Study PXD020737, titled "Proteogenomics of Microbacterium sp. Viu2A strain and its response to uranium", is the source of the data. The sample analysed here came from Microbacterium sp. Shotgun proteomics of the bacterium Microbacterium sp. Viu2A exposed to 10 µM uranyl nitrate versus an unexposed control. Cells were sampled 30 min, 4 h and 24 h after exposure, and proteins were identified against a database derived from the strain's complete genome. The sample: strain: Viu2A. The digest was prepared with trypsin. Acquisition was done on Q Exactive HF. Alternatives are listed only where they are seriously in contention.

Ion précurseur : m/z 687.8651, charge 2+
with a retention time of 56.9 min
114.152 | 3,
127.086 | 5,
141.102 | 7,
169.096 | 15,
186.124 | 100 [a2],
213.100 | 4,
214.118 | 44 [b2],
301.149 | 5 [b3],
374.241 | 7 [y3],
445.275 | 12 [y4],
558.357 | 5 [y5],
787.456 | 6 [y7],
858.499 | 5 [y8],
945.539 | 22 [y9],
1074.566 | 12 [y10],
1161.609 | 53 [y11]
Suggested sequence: NVSESATQLANLK (confident)
Chemical formula: C57H99N17O22
Error: +0.4 ppm
Explained intensity: 89%
Residues the ladder does not order: N1-V2, T7-Q8, N11-K13